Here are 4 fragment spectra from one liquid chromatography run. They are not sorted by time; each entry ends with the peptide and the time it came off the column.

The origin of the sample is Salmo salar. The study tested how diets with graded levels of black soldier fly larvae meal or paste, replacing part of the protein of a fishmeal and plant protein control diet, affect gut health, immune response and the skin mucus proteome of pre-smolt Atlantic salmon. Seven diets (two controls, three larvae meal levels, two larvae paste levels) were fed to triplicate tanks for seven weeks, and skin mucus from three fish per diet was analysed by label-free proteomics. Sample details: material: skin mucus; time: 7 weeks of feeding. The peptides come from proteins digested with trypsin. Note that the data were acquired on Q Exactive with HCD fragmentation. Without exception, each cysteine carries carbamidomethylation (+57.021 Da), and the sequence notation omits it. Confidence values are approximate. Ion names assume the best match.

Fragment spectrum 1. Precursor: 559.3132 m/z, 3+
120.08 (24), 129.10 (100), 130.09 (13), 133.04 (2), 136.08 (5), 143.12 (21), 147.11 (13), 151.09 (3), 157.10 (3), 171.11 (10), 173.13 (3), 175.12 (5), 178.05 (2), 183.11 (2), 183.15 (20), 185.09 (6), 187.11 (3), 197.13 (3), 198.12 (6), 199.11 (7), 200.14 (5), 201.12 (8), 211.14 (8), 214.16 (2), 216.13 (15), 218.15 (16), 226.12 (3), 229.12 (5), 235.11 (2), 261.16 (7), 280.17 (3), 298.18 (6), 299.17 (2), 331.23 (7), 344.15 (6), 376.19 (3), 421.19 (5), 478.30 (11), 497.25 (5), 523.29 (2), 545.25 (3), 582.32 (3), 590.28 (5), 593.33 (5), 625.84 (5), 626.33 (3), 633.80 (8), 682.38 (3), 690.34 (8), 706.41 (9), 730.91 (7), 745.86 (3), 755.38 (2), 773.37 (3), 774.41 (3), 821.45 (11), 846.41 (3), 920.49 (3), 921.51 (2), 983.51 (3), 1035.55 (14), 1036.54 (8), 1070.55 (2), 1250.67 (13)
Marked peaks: 147.11 = y1 +K, 218.15 = y2 +A, 331.23 = y3 +L, 478.30 = y4 +F, 593.33 = y5 +D, 706.41 = y6 +L, 821.45 = y7 +D, 582.32 = y10(2+) +KDV, 1250.67 = y11 +S, 625.84 = y11(2+), 682.38 = y12(2+) +I, 730.91 = y13(2+) +P, 774.41 = y14(2+) +S, 216.13 = b2 +KS, 157.10 = b3(2+) +P, 129.10 = y1-H2O, 130.09 = y1-NH3, 200.14 = y2-H2O, 201.12 = y2-NH3, 198.12 = b2-H2O, 199.11 = b2-NH3, 280.17 = SPI-H2O internal, 298.18 = SPI internal, 344.15 = DLD internal, 376.19 = LDF internal, 120.08 = imm(F)
Sequence: KSPISKDVDLDFLAK
Conf.: high
Eluted at 34.0 min

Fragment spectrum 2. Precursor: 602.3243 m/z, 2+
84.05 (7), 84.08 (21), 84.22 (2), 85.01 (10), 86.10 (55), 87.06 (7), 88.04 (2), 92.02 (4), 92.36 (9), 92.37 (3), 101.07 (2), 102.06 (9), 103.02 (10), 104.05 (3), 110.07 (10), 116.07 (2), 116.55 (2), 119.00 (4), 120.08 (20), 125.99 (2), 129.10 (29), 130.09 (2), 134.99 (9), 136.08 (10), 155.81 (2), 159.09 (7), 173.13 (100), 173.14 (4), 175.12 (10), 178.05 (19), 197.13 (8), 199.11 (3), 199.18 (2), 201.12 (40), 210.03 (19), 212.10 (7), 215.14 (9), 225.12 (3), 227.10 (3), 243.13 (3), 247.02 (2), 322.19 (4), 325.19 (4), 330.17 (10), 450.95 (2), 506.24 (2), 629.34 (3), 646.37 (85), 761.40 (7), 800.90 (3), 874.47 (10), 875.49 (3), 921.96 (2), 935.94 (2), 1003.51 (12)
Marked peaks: 175.12 = y1 +R, 322.19 = y2 +F, 646.37 = y5 +PNL, 761.40 = y6 +D, 874.47 = y7 +L, 1003.51 = y8 +E, 201.12 = b2 +SL, 330.17 = b3 +E, 629.34 = y5-NH3, 173.13 = a2, 212.10 = PN internal, 215.14 = LE-CO internal, 225.12 = LE-H2O internal, 243.13 = LE internal, 325.19 = PNL internal, 84.05 = imm(E-H2O), 86.10 = imm(L/I), 87.06 = imm(N), 88.04 = imm(D), 102.06 = imm(E), 120.08 = imm(F)
Sequence: SLELDPNLFR
Conf.: high
Eluted at 48.0 min

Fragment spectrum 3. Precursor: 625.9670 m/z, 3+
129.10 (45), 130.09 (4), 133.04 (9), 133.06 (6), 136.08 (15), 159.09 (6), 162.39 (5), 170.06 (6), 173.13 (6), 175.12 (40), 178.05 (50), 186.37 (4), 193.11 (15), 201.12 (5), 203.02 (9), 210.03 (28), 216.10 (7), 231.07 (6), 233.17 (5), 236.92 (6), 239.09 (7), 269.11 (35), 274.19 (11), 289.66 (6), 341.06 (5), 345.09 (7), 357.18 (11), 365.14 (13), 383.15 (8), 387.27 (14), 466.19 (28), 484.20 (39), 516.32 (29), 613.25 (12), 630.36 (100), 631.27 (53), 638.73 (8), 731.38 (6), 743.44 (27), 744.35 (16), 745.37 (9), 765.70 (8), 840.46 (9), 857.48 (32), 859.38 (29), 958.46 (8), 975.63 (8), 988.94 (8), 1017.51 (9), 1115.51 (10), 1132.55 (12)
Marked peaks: 175.12 = y1 +R, 274.19 = y2 +V, 387.27 = y3 +L, 516.32 = y4 +E, 630.36 = y5 +N, 743.44 = y6 +L, 857.48 = y7 +N, 1017.51 = y8 +C, 1132.55 = y9 +D, 269.11 = b2 +HM, 383.15 = b3 +N, 484.20 = b4 +T, 631.27 = b5 +F, 744.35 = b6 +L, 859.38 = b7 +D, 840.46 = y7-NH3, 1115.51 = y9-NH3, 365.14 = b3-H2O, 466.19 = b4-H2O, 613.25 = b5-H2O, 216.10 = NT internal, 357.18 = LNE internal, 133.04 = imm(C(cam))
Sequence: HMNTFLDCNLNELVR
Conf.: high
Eluted at 43.7 min

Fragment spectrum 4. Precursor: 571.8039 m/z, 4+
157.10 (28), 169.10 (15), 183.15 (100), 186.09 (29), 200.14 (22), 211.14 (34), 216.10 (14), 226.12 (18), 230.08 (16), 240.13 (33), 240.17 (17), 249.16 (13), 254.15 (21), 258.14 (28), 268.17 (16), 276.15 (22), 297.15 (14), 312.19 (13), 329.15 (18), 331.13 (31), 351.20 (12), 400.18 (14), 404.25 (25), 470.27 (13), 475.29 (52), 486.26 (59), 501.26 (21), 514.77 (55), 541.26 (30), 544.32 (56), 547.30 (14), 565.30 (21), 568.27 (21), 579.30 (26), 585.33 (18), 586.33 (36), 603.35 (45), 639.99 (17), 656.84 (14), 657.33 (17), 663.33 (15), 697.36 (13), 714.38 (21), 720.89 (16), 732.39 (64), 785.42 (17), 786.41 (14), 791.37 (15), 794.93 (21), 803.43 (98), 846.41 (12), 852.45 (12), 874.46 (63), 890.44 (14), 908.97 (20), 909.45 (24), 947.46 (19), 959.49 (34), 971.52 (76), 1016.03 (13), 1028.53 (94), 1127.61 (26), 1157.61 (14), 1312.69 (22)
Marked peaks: 276.15 = y2 +EK, 404.25 = y3 +K, 475.29 = y4 +A, 603.35 = y5 +Q, 732.39 = y6 +E, 803.43 = y7 +A, 874.46 = y8 +A, 971.52 = y9 +P, 486.26 = y9(2+), 1028.53 = y10 +G, 514.77 = y10(2+), 1127.61 = y11 +V, 1312.69 = y13 +GQ, 656.84 = y13(2+), 720.89 = y14(2+) +K, 908.97 = y17(2+) +NDF, 959.49 = y18(2+) +T, 639.99 = y18(3+), 1016.03 = y19(2+) +L, 157.10 = b2 +VG, 254.15 = b3 +P, 697.36 = b7, 1157.61 = b11, 579.30 = b11(2+), 258.14 = y2-H2O, 585.33 = y5-H2O, 586.33 = y5-NH3, 714.38 = y6-H2O, 785.42 = y7-H2O, 786.41 = y7-NH3, 565.30 = b6-NH3, 169.10 = PA internal, 183.15 = PL-CO internal, 186.09 = GQ internal, 200.14 = AK internal, 211.14 = PL internal, 216.10 = TN internal, 226.12 = GPA internal, 230.08 = ND internal, 240.13 = PAA internal, 268.17 = GPL internal, 297.15 = GPAA internal, 312.19 = PLT internal, 329.15 = AEQ internal, 331.13 = TND internal, 400.18 = AAEQ internal, 541.26 = PLTND internal, 568.27 = PAAEQA internal
Sequence: VGPLTNDFKGQVGPAAEQAKEK
Conf.: high
Eluted at 24.8 min